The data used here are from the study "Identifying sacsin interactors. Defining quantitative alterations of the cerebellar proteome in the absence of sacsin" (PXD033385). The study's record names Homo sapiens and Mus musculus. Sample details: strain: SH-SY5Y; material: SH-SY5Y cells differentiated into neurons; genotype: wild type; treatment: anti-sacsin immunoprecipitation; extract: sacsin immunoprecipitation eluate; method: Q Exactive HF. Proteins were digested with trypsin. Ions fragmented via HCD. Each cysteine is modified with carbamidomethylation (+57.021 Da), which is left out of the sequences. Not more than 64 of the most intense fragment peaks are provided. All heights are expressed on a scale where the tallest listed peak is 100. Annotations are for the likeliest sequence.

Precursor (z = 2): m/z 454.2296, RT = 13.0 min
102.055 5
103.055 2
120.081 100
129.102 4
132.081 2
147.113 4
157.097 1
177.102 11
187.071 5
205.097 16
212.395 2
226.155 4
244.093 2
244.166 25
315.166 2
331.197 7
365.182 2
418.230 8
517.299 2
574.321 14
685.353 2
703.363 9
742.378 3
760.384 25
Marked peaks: y1 +K = 147.113; y2 +P = 244.166; y3 +S = 331.197; y4 +S = 418.230; y5 +V = 517.299; y6 +G = 574.321; y7 +E = 703.363; y8 +G = 760.384; b2 +FG = 205.097; y1-H2O = 129.102; y2-H2O = 226.155; y7-H2O = 685.353; y8-H2O = 742.378; a2 = 177.102; GV internal = 157.097; GE internal = 187.071; GEG internal = 244.093; immonium E = 102.055; immonium F = 120.081
Rank 1: FGEGVSSPK (very high)
Modified residues: none
Molecular formula: C40H62N10O14
Calculated mass: 906.4447 Da
Cleavages seen: 8 of 8
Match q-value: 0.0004
Measured neutral mass: 906.445 Da